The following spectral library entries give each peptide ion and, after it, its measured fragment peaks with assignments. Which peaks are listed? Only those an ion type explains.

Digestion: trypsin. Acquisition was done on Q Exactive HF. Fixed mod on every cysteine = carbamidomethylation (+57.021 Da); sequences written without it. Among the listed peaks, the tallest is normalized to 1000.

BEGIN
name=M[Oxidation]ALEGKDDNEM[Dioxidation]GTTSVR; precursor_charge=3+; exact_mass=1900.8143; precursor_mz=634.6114
m/z 1256.505 | int 472 | id y11
m/z 1026.456 | int 212 | id y9
m/z 783.364 | int 530 | id y7
m/z 777.329 | int 281 | id y14-NH3^2+
m/z 776.826 | int 258 | id y14-H2O^2+
m/z 721.313 | int 710 | id y13^2+
m/z 620.336 | int 687 | id y6
m/z 613.276 | int 237 | id prec-CH4SO^3+
m/z 462.267 | int 466 | id y4
m/z 332.163 | int 631 | id b3
m/z 219.079 | int 843 | id b2
m/z 191.085 | int 1000 | id a2
m/z 175.119 | int 744 | id y1
m/z 155.082 | int 142 | id b2-CH4SO
END
Confidence: strong

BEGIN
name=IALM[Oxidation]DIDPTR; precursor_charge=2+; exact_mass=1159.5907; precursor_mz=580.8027
m/z 1047.519 | int 69 | id y9
m/z 976.476 | int 70 | id y8
m/z 912.476 | int 161 | id y8-CH4SO
m/z 863.389 | int 330 | id y7
m/z 799.392 | int 238 | id y7-CH4SO
m/z 716.356 | int 521 | id y6
m/z 601.329 | int 221 | id y5
m/z 488.740 | int 150 | id y8^2+
m/z 488.246 | int 213 | id y4
m/z 432.199 | int 58 | id y7^2+
m/z 376.152 | int 161 | id internal-LM[Oxidation]D
m/z 373.219 | int 1000 | id y3
m/z 332.164 | int 60 | id internal-ALM[Oxidation]
m/z 298.212 | int 160 | id b3
m/z 261.126 | int 73 | id internal-LM[Oxidation]
m/z 185.128 | int 586 | id b2
m/z 175.119 | int 382 | id y1
m/z 157.133 | int 389 | id a2
END
Confidence: very strong

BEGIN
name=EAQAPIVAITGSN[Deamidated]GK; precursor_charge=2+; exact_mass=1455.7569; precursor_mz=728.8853
m/z 1128.621 | int 137 | id y12
m/z 1057.588 | int 1000 | id y11
m/z 847.449 | int 317 | id y9
m/z 748.380 | int 142 | id y8
m/z 677.342 | int 107 | id y7
m/z 564.260 | int 281 | id y6
m/z 463.211 | int 107 | id y5
m/z 382.171 | int 102 | id b4-H2O
m/z 381.249 | int 308 | id internal-APIV
m/z 329.145 | int 498 | id b3
m/z 311.133 | int 878 | id b3-H2O
m/z 310.212 | int 96 | id internal-PIV
m/z 211.143 | int 108 | id internal-PI
m/z 204.134 | int 138 | id y2
m/z 201.087 | int 91 | id b2
m/z 200.102 | int 282 | id internal-AQ
m/z 183.149 | int 158 | id internal-PI-CO
m/z 183.076 | int 112 | id b2-H2O
m/z 147.113 | int 81 | id y1
m/z 129.102 | int 263 | id y1-H2O
m/z 101.071 | int 399 | id imm Q
END
Confidence: strong

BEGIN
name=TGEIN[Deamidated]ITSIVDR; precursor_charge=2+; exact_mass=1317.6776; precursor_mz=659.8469
m/z 1031.571 | int 417 | id y9
m/z 918.486 | int 1000 | id y8
m/z 803.460 | int 410 | id y7
m/z 690.378 | int 660 | id y6
m/z 589.328 | int 332 | id y5
m/z 516.228 | int 177 | id b5
m/z 502.296 | int 57 | id y4
m/z 383.191 | int 201 | id b4-H2O
m/z 300.155 | int 63 | id internal-GEI
m/z 288.118 | int 763 | id b3
m/z 270.107 | int 53 | id b3-H2O
m/z 229.118 | int 68 | id internal-IN[Deamidated]
m/z 215.138 | int 151 | id internal-IT
m/z 201.123 | int 149 | id internal-SI
m/z 197.128 | int 136 | id internal-IT-H2O
m/z 187.071 | int 151 | id internal-GE
m/z 175.119 | int 621 | id y1
m/z 173.128 | int 58 | id internal-SI-CO
m/z 159.076 | int 541 | id b2
m/z 102.055 | int 134 | id imm E
END
Confidence: very strong